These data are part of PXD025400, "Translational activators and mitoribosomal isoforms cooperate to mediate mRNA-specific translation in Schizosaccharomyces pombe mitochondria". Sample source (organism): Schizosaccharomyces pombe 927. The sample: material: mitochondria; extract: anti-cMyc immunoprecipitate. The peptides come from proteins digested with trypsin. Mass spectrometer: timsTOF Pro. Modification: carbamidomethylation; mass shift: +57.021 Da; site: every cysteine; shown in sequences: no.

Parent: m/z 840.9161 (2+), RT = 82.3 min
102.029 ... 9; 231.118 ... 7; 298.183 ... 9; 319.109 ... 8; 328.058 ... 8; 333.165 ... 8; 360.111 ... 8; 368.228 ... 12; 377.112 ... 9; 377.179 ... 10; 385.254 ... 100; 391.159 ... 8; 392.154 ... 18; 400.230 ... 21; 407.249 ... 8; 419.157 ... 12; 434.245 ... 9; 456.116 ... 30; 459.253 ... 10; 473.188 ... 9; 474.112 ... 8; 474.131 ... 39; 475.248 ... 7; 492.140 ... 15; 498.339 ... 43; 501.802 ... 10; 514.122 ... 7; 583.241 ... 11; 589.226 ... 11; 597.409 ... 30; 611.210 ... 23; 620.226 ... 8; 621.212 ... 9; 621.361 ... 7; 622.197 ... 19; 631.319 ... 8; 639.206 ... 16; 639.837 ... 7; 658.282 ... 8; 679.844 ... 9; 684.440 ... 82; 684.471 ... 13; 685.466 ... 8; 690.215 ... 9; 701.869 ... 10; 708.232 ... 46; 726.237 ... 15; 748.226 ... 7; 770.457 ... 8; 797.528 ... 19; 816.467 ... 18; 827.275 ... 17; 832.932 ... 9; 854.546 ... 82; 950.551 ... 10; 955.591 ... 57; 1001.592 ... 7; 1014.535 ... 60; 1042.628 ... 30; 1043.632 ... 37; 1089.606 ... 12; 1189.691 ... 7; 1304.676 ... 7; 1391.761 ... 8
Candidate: ECSDFSTGISVIPIR
Probability: 99%
Modified residues: only the fixed ones | Formula: C72H117N19O25S | Mass error: -0.7 ppm | Backbone bonds with an ion: 11 of 14 | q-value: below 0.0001 | Protein match: Rpb7-binding protein seb1 (seb1, Q9UTE3) | Stretches of unproven order: E1-C2, P13-R15
Ion assignments:
ion	m/z
y3-17	368.228
b3	377.112
y3	385.254
b4-18	474.131
b4	492.140
y4	498.339
y5	597.409
a5	611.210
b5	639.206
y6	684.440
b6-18	708.232
b6	726.237
y7	797.528
b7	827.275
y8	854.546
y9	955.591
y10	1042.628
y10 13C	1043.632
y11	1189.691
y13	1391.761